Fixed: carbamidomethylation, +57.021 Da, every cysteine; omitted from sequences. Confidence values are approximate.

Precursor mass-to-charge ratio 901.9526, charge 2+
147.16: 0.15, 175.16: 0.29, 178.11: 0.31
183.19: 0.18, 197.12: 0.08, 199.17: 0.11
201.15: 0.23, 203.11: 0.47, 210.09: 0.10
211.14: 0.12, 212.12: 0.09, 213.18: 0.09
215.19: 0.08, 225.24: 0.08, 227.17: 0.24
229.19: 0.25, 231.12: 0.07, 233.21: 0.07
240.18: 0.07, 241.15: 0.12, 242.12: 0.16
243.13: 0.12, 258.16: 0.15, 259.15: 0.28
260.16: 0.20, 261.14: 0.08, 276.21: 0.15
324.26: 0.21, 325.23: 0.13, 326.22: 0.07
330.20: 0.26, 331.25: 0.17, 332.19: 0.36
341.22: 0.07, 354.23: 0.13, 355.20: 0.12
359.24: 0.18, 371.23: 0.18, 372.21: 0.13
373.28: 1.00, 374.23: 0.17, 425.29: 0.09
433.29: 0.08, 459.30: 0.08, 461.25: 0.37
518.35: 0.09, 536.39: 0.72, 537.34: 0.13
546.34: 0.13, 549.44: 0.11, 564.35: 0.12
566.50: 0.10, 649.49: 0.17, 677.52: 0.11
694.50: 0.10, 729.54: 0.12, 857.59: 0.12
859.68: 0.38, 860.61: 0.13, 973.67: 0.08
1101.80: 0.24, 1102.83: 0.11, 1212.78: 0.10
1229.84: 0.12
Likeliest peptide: MAEEIQGANPILYPEK
ID confidence: 0.99
PTMs: none
Elemental formula: C80H127N19O26S
Precursor error: -0.8 ppm
Matched intensity: 47%
Bond coverage: 12 of 15
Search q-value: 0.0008
Peptide ends: one end was not made by the enzyme
Residues whose order the peaks leave open: M1-A2, G7-A8, P10-I11
What each peak is: y1 at 147.16 | a2 at 175.16 | b2 at 203.11 | y2 at 276.21 | b3 at 332.19 | y3 at 373.28 | y3 isotope at 374.23 | a4 at 433.29 | b4 at 461.25 | y4-H2O at 518.35 | y4 at 536.39 | y4 isotope at 537.34 | a5 at 546.34 | y5 at 649.49 | y7 at 859.68 | y7 isotope at 860.61 | y8 at 973.67 | y10 at 1101.80 | y10 isotope at 1102.83 | y11 at 1229.84

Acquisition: Proteolysis was carried out with trypsin. Fragmentation: HCD. Fragment tolerance: 0.5 m/z.